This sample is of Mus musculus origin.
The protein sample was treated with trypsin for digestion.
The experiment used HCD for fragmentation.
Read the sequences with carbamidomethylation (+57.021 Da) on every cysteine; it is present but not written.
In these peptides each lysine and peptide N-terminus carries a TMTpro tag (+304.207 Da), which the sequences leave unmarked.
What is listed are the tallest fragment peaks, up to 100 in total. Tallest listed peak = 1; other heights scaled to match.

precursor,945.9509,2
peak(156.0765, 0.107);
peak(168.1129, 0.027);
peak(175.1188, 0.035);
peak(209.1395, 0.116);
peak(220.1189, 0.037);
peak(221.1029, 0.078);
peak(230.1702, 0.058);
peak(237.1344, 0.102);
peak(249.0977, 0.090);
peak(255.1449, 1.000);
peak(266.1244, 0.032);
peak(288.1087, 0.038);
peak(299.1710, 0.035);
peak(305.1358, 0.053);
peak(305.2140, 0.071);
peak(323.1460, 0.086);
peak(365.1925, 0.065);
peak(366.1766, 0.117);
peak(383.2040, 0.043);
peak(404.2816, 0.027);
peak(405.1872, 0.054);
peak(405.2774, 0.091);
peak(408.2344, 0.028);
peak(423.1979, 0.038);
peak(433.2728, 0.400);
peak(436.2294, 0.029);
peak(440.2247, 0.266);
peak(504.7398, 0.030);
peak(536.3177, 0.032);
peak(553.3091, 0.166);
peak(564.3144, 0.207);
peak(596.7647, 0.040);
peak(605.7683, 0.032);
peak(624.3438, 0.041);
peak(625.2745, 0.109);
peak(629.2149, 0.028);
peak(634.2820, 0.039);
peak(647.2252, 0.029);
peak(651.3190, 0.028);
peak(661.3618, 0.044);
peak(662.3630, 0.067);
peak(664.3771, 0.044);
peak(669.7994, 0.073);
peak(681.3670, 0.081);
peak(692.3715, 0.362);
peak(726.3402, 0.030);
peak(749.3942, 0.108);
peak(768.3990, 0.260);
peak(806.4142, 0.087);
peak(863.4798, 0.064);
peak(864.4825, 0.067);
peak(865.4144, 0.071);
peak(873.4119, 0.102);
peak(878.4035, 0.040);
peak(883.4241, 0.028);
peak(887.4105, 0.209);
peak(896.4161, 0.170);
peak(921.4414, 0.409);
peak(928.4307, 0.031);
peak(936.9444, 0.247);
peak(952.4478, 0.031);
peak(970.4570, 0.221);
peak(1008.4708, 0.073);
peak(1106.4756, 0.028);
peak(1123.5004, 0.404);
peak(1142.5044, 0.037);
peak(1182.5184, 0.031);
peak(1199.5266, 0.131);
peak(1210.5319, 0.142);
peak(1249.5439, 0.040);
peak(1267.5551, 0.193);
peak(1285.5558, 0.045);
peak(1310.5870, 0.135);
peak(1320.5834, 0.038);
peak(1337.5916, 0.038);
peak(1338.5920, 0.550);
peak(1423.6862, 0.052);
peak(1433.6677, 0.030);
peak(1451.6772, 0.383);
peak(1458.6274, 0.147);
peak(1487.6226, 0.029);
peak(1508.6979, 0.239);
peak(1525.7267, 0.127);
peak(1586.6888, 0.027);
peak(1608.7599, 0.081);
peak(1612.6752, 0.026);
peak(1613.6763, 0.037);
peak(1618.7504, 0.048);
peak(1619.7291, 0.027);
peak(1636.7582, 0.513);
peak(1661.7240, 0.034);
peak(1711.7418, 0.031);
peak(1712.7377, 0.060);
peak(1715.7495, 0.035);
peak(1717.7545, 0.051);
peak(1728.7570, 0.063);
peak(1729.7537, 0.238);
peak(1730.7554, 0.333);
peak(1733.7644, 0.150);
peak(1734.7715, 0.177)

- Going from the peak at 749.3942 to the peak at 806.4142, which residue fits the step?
  The residue matching the gap of 57.0200 is glycine (G), residue mass 57.0215.

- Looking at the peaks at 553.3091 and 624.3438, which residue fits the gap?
  Taking the difference yields 71.0347, in agreement with alanine (A), residue mass 71.0371.

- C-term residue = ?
  It is valine (V).

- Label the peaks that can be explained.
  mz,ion
255.1449,y2
383.2040,y3
440.2247,y4
553.3091,y5
624.3438,y6
681.3670,y7
768.3990,y8
883.4241,y9
970.4570,y10
1142.5044,y12
1199.5266,y13
1458.6274,y15
433.2728,b1
564.3144,b2
692.3715,b3
749.3942,b4
806.4142,b5
921.4414,b6
1008.4708,b7
1123.5004,b8
1210.5319,b9
1267.5551,b10
1338.5920,b11
1451.6772,b12
1508.6979,b13
1636.7582,b14
887.4105,b15^2
237.1344,y2-18
365.1925,y3-18
366.1766,y3-17
423.1979,y4-17
865.4144,y9-18
952.4478,y10-18
1106.4756,b8-17
1249.5439,b10-18
1320.5834,b11-18
1433.6677,b12-18
1618.7504,b14-18
1619.7291,b14-17
878.4035,b15-18^2
405.2774,a1
536.3177,a2
664.3771,a3
1310.5870,a11
1423.6862,a12
1608.7599,a14
936.9444,precursor-18^2
266.1244,internal QH
299.1710,internal LGQ
323.1460,internal GQH
436.2294,internal LGQH
305.2140,tag ion

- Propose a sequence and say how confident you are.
  QMQGGDSDSGALGQHV
Estimated confidence: confident
Other possibilities: none

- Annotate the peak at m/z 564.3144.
  The m/z 564.3144 peak is b2, meaning the first 2 residues (QM), charge 1+.

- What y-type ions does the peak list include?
  y2, y3, y4, y5, y6, y7, y8, y9, y10, y12, y13 and y15.

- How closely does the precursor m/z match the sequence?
  With a calculated m/z of 945.9504, the error comes to +0.5 ppm.

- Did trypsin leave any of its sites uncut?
  No site was missed.